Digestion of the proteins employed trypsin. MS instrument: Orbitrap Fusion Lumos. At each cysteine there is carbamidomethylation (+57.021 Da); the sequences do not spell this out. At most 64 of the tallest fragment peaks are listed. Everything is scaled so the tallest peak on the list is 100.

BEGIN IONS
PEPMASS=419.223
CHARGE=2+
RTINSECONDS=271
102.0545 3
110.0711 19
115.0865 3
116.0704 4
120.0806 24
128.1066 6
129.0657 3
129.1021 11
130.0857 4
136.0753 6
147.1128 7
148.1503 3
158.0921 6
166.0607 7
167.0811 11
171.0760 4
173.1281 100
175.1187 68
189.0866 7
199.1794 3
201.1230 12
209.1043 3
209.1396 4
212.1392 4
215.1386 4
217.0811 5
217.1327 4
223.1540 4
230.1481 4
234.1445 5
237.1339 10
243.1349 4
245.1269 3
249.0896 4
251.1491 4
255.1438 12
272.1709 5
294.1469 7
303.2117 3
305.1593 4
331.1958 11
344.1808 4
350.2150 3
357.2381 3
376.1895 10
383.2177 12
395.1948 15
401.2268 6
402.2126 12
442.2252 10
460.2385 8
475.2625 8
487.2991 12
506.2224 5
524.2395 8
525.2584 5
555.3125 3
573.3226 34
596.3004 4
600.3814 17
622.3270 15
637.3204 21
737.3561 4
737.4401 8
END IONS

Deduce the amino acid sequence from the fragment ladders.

The precursor appears at m/z 419.223 with charge 2+; its neutral mass is 836.431 Da.

y series from the C-terminal end, starting value H2O + H+ (19.018):
y1 147.1128: +128.0950 = K
y2 294.1469: +147.0341 = M(+15.99)
y3 395.1948: +101.0479 = T
y4 524.2395: +129.0447 = E
y5 637.3204: +113.0809 = L/I
From the last y ion to the intact peptide (MH+): 200.12 = a gap consistent with L/I + S, or T + V

What the steps support is (200.12 Da)LETM[Oxidation]K; they leave the rest open. Any L could be I.

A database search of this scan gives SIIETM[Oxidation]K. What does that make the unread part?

- SI: calculated 200.116, observed 200.12
Its calculated mass is 836.431 Da, and the precursor gives 836.431.

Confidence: confident, 99%
Labelled peaks: imm. E 102.0545 | y1-H2O 129.1021 | y1-NH3 130.0857 | y1 147.1128 | a2 173.1281 | b2 201.1230 | y2-CH4SO 230.1481 | y2 294.1469 | y3-CH4SO 331.1958 | IET internal 344.1808 | y3 395.1948 | y4-CH4SO 460.2385 | y4-H2O 506.2224 | y4 524.2395 | y5-CH4SO 573.3226 | y5 637.3204